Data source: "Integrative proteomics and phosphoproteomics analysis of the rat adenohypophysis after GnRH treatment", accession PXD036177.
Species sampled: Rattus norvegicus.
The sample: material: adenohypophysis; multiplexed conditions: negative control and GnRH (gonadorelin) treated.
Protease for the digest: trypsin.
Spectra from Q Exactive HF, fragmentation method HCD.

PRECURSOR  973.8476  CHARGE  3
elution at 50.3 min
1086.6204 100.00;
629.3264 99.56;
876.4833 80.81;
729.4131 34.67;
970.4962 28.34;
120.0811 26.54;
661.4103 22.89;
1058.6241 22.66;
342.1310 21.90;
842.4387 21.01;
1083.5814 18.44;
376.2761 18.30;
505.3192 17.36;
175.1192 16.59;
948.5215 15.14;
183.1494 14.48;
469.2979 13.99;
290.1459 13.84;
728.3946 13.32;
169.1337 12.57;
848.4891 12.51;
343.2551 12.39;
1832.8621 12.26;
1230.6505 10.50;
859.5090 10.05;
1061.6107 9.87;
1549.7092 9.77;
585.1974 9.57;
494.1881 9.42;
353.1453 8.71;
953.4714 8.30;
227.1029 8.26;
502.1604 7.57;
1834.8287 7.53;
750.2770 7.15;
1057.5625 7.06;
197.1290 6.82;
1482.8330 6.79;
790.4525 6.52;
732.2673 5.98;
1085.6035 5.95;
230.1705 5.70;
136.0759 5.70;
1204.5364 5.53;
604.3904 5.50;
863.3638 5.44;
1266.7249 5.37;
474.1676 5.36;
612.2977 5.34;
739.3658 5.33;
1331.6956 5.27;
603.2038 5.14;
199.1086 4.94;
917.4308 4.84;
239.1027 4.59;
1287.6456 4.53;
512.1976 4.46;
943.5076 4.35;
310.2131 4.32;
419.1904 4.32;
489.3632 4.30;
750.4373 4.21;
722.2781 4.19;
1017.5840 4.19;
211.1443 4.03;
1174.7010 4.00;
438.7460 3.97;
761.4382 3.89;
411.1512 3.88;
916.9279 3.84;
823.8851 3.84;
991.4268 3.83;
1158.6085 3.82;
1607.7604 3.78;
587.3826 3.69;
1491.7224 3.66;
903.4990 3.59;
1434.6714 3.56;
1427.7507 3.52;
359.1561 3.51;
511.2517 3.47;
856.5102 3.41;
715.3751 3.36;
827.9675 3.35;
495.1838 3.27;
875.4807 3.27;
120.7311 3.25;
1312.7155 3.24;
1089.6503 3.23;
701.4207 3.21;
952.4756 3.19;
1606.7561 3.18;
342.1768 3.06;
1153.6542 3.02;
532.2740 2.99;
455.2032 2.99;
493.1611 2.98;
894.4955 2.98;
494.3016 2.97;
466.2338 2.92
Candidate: [+229.1629]-IPFYGSYTEM[+15.9949]DPVIIASEGVEK[+229.1629] (prob. 99%)
Modified residues: a TMT 6/10/11-plex tag on the N-terminus, oxidation on M10 and a TMT 6/10/11-plex tag on K22
Chemical formula: C128[13C]8H209N25[15N]2O41S
Precursor error: +6.2 ppm
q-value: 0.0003
Organism: Rattus norvegicus
Neutral mass: 2918.521 Da
Order not shown by the fragments: P2-F3, G5-S6, P12-V13, A16-S17
Peak identities: y(1) 376.2761, y(2) 505.3192, y(3) 604.3904, y(4) 661.4103, y(5) 790.4525, y(7) 948.5215, y(8) 1061.6107, y(9) 1174.7010, b(1) 343.2551, b(3) 587.3826, b(4) 750.4373, b(6) 894.4955, b(7) 1057.5625, b(8) 1158.6085, b(9) 1287.6456, b(10) 1434.6714, b(11) 1549.7092, b(6)-H2O 876.4833, int PVI 310.2131, int TEM[+15.9949]D 493.1611, imm(F) 120.0811, imm(Y) 136.0759, tag ion 230.1705